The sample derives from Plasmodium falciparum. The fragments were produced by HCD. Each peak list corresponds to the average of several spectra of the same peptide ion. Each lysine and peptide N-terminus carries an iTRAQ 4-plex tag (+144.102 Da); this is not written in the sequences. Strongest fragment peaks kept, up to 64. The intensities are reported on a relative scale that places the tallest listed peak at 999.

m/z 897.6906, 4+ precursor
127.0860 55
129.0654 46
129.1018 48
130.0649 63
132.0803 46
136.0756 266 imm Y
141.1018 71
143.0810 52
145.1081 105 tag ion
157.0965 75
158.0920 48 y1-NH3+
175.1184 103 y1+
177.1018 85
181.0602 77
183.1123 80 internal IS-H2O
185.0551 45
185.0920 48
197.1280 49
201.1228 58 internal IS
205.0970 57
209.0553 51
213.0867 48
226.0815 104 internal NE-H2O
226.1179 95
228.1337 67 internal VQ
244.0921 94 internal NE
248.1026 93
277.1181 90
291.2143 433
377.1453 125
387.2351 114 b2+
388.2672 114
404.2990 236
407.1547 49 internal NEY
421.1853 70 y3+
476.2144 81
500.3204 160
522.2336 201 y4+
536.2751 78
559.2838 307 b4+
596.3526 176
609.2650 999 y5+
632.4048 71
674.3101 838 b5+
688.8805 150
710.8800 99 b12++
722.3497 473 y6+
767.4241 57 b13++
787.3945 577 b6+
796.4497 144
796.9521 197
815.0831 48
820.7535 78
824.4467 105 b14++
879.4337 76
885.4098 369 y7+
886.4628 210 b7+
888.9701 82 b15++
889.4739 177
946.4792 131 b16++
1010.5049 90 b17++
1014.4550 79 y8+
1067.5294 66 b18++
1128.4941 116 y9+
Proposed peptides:
#1 ELGDDIVQGLVHLNEDQNLNVNEYISTMDR	0.99
Monoisotopic mass: 3586.7331 Da | Intensity explained: 63% | Backbone bonds with an ion: 20 of 29